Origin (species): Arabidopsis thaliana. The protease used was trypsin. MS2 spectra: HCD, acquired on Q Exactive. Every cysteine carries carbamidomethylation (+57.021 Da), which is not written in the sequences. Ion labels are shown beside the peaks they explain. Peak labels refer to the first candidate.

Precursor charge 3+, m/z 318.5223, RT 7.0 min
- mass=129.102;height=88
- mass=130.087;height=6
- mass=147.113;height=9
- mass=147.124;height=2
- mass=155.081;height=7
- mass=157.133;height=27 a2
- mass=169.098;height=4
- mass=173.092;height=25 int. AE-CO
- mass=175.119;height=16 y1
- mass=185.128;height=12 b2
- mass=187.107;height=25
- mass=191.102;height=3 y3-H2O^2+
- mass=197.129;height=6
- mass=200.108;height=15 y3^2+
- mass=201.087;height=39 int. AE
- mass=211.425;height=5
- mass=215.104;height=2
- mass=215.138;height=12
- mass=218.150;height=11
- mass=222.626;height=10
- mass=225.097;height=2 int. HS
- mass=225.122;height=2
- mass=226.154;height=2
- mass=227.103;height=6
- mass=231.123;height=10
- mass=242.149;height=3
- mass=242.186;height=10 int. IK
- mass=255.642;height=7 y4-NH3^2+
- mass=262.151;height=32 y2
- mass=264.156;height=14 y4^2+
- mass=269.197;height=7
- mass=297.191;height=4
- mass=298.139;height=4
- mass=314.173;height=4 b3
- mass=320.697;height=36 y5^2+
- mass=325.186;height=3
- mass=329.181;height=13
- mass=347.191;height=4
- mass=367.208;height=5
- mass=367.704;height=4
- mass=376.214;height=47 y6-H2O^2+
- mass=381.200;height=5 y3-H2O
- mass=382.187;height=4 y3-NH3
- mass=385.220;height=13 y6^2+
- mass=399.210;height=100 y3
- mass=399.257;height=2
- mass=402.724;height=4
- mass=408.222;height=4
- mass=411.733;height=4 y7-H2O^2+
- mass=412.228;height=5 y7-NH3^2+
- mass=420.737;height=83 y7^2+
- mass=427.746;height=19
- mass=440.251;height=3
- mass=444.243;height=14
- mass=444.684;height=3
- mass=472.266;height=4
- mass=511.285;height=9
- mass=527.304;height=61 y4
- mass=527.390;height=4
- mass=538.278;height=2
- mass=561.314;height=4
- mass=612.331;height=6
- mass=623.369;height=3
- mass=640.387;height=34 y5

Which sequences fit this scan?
{"LAEIKHSR": "firm, 99%"}

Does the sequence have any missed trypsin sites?
1, located after K5.

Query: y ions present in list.
y1, y2, y3, y4, y5, y6 and y7.